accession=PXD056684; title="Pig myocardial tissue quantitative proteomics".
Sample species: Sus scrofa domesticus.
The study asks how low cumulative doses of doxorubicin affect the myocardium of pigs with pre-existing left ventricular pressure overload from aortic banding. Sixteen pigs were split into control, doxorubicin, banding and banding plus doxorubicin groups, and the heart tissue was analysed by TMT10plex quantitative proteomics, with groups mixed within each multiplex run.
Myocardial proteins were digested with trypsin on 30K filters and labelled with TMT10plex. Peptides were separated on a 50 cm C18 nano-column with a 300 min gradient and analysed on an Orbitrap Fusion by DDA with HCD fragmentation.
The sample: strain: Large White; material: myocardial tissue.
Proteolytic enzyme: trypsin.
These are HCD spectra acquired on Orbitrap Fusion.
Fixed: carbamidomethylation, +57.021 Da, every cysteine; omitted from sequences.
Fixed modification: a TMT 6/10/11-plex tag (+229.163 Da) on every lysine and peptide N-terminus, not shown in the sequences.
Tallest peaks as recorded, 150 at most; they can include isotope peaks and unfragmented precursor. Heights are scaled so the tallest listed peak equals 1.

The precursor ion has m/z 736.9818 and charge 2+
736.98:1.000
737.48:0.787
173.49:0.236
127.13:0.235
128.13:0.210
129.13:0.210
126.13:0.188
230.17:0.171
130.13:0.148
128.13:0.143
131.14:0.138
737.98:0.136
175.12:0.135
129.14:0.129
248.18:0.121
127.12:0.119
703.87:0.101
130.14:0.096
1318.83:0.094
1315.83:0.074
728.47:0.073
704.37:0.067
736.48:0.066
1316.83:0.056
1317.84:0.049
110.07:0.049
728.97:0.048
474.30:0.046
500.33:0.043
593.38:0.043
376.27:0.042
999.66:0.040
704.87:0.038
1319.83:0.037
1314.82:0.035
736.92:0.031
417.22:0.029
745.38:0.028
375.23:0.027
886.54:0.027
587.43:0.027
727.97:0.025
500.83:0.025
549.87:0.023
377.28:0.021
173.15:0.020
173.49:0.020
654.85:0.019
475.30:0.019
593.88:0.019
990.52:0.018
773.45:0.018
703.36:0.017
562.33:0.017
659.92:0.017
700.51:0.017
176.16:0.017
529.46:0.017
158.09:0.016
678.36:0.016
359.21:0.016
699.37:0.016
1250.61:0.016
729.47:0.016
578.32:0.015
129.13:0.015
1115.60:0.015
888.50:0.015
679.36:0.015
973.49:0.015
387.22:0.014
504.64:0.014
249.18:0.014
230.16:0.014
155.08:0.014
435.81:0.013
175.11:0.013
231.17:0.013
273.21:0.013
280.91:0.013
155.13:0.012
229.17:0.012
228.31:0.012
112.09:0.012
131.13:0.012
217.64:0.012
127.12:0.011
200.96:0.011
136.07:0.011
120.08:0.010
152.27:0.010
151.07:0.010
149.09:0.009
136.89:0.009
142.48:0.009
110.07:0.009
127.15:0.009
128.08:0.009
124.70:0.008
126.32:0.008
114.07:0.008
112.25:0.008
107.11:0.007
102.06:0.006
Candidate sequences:
#1 KLVAEVSLR (prob. 0.99)
Elemental formula: C61[13C]8H123N15[15N]2O17
Precursor mass error: -0.1 ppm
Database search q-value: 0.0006
Measured neutral mass: 1471.949 Da
Residues whose order the peaks leave open: V3-A4
Peak assignments:
- y1, 175.12
- y3, 375.23
- y4, 474.30
- y7, 773.45
- y7(2+), 387.22
- y8, 886.54
- b1, 587.43
- b2, 700.51
- b4(2+), 435.81
- b5, 999.66
- b5(2+), 500.33
- b6(2+), 549.87
- b7(2+), 593.38
- y1-NH3, 158.09
- precursor-H2O(2+), 727.97
- precursor-NH3(2+), 728.47
- precursor(2+), 736.98
- imm. E, 102.06
- imm. R-NH3, 112.09
- intact tag, 230.17
- tag reporter, 126.13
- tag reporter, 127.12
- tag reporter, 127.12
- tag reporter, 127.13
- tag reporter, 128.13
- tag reporter, 128.13
- tag reporter, 129.13
- tag reporter, 129.13
- tag reporter, 129.14
- tag reporter, 130.13
- tag reporter, 130.14
- tag reporter, 131.13
- tag reporter, 131.14
- intact tag isotope, 231.17
- y4 isotope, 475.30
- b5(2+) isotope, 500.83
- b7(2+) isotope, 593.88
- precursor-NH3(2+) isotope, 728.97
- precursor-NH3(2+) 2nd isotope, 729.47
- precursor(2+) isotope, 737.48
- precursor(2+) 2nd isotope, 737.98